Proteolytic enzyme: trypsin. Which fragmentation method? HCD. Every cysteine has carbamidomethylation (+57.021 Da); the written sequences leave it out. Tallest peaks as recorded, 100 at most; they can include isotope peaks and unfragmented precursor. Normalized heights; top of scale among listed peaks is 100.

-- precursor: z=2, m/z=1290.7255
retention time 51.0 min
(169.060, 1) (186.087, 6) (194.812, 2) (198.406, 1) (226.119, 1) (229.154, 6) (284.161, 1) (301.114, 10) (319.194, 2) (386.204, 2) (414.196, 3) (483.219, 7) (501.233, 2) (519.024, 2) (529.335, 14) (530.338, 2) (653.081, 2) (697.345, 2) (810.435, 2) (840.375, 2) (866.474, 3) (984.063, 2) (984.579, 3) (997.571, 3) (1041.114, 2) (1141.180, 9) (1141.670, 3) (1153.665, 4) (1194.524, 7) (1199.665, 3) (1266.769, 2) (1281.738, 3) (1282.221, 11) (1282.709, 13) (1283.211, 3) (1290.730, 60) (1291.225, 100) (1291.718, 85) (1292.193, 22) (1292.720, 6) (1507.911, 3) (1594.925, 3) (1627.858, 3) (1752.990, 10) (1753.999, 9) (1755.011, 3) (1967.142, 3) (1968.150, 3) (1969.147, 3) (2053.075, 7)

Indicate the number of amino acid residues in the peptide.
25 amino acid residues.

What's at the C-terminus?
It is lysine (K).

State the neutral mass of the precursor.
It comes to 2579.436 Da, via (m/z − 1.00728) × 2.

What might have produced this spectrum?
NADLSITLGTSLQIRPSGNLPLATK
Confidence in the match: confident

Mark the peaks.
529.34,y5
1282.22,p-NH3++
1752.99,y17
301.11,b3
1754.00,y17 isotope
483.22,b5-H2O
186.09,b2
1153.67,y11
414.20,b4
1507.91,y14
1968.15,y19 isotope
1969.15,y19 2nd isotope
1967.14,y19
1594.93,y15
997.57,y10
1281.74,p-H2O++
1755.01,y17 2nd isotope
1266.77,y12
697.35,b7-H2O
984.06,y19++
501.23,b5
530.34,y5 isotope
319.19,y3
810.44,b8-H2O
386.20,a4
169.06,b2-NH3

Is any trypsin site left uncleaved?
No site was missed.

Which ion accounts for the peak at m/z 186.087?
Ion b2 is the peak at m/z 186.087: the first 2 residues (NA), charge 1+.